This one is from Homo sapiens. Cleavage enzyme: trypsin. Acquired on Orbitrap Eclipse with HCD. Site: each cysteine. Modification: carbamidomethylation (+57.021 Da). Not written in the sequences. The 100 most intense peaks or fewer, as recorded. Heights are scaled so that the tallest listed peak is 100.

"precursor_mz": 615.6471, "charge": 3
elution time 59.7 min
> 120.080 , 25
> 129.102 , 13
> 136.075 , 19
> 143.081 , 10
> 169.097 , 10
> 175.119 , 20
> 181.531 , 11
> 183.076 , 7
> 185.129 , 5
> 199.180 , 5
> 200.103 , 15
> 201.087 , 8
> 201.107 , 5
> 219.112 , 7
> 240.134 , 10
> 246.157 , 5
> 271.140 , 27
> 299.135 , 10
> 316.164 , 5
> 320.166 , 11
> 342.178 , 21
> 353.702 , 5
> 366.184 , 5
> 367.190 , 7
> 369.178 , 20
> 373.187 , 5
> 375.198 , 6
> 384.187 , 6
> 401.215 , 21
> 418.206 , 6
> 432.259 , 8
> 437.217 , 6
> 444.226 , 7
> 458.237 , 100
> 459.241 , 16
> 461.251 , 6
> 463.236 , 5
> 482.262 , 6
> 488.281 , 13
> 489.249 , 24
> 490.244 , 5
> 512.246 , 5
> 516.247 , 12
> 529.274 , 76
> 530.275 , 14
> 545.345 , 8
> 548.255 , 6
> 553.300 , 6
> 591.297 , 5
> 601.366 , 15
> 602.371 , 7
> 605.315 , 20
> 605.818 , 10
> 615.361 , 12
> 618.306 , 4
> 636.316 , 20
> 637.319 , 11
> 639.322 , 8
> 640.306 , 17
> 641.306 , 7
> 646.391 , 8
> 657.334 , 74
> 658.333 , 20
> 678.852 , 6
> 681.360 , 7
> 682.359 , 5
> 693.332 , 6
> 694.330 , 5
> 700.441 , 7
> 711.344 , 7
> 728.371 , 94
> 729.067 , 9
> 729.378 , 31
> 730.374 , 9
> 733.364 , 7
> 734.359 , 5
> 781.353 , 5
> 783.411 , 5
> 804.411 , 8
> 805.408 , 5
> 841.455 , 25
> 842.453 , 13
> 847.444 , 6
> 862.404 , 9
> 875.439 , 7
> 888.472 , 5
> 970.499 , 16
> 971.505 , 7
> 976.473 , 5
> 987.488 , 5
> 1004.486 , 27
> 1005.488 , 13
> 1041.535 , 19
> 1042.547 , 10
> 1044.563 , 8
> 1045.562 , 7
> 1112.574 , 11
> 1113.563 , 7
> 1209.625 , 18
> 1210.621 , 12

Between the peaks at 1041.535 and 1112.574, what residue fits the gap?
Measured gap 71.039 versus residue mass 71.037: a match to alanine (A).

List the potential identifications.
{"AAQAFFPAAELAQAGPER": "confident"}

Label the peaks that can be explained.
120.080	F immonium
143.081	b2
169.097	int(PA)
175.119	y1
183.076	int(AE-H2O)
185.129	int(LA)
200.103	int(AQ)
201.087	int(AE)
201.107	int(AQ) isotope
219.112	int(AF)
240.134	int(PAA)
271.140	b3
316.164	int(FPA)
320.166	y6-H2O++
342.178	b4
366.184	int(AFF)
369.178	int(PAAE)
384.187	y3-NH3
401.215	y3
458.237	y4
459.241	y4 isotope
461.251	a5
463.236	int(AFFP)
482.262	int(PAAEL)
489.249	b5
512.246	y5-NH3
529.274	y5
530.275	y5 isotope
553.300	int(PAAELA)
605.315	y12++
605.818	y12++ isotope
618.306	b6-H2O
636.316	b6
637.319	b6 isotope
639.322	y6-H2O
640.306	y6-NH3
641.306	y6-NH3 isotope
657.334	y6
658.333	y6 isotope
678.852	y13++
711.344	y7-NH3
728.371	y7
729.378	y7 isotope
733.364	b7
804.411	b8
805.408	b8 isotope
841.455	y8
842.453	y8 isotope
847.444	a9
875.439	b9
970.499	y9
971.505	y9 isotope
1004.486	b10
1005.488	b10 isotope
1041.535	y10
1042.547	y10 isotope
1112.574	y11
1209.625	y12
1210.621	y12 isotope

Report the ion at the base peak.
m/z 458.237: y4, the last 4 residues (GPER), charge 1+.

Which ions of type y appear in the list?
y1, y3, y4, y5, y6, y7, y8, y9, y10, y11, y12 and y13.

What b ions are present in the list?
b2, b3, b4, b5, b6, b7, b8, b9 and b10.

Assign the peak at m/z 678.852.
m/z 678.852 = y13++; the last 13 residues (FPAAELAQAGPER), charge 2+.